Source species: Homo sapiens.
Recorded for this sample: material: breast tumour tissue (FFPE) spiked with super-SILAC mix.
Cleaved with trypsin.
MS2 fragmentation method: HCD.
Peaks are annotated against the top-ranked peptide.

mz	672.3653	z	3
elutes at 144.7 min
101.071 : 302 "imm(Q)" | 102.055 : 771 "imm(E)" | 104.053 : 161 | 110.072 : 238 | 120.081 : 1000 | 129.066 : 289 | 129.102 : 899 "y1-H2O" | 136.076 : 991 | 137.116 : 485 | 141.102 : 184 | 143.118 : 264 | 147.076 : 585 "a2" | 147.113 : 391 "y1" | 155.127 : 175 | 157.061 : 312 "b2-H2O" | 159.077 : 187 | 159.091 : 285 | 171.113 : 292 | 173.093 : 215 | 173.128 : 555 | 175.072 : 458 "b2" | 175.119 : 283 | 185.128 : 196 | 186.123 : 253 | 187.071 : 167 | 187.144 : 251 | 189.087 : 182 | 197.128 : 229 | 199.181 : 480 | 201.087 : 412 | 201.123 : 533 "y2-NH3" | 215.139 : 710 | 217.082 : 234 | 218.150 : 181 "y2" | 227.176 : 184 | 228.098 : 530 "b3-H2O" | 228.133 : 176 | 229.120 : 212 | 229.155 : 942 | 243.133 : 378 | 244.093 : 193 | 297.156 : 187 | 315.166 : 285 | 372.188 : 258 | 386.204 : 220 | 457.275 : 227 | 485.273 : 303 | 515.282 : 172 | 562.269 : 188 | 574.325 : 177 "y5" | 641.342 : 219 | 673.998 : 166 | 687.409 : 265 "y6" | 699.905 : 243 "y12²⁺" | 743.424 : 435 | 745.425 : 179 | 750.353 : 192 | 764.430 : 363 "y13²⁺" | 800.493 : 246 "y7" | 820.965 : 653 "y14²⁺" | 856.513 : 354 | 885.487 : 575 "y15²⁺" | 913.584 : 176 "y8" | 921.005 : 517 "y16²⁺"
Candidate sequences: {"SSAELEDQNKLLLNELAK": "confident"}
Modifications: none; Monoisotopic mass: 2014.0582 Da; Precursor error: +7.8 ppm; Share of listed intensity explained: 37%; From protein: Microtubule cross-linking factor 2 (MTCL2, O94964)